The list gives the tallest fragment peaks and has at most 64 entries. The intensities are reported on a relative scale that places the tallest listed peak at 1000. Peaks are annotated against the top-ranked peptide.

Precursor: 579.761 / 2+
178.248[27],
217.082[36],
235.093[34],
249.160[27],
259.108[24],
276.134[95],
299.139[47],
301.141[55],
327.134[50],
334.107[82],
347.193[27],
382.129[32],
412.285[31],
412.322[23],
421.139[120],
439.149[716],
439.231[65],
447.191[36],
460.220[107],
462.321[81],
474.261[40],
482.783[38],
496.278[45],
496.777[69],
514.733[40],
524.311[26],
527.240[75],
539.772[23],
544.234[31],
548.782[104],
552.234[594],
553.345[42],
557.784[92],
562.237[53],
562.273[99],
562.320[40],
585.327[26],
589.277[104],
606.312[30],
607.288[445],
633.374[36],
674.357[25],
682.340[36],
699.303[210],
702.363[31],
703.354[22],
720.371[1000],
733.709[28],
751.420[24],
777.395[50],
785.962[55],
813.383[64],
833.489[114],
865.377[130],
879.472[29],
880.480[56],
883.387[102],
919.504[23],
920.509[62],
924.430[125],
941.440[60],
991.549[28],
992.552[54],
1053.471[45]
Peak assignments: {"235.093": "y2 +ES", "382.129": "y3 +M[+15.9949]", "439.149": "y4 +G", "552.234": "y5 +L", "699.303": "y6 +F", "883.387": "y8 +PS", "276.134": "b2 +FQ", "460.220": "b4 +PS", "607.288": "b5 +F", "720.371": "b6 +L", "777.395": "b7 +G", "924.430": "b8 +M[+15.9949]", "1053.471": "b9 +E", "217.082": "y2-H2O", "421.139": "y4-H2O", "865.377": "y8-H2O", "259.108": "b2-NH3", "589.277": "b5-H2O", "702.363": "b6-H2O", "334.107": "internal GM[+15.9949]E", "447.191": "internal LGM[+15.9949]E"}
Proposed peptide: FQPSFLGM[+15.9949]ES
Posterior probability: 50%
Alternatives: FQPSFIGM[+15.9949]ES (confidence 50%)
Observed mass: 1157.507 Da

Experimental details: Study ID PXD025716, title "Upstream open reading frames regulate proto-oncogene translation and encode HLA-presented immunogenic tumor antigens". The sample was obtained from Homo sapiens. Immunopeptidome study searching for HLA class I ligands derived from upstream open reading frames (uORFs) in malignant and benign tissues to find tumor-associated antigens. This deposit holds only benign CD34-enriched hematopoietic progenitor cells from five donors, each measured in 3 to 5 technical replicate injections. Protease: none. The spectra were recorded with CID fragmentation.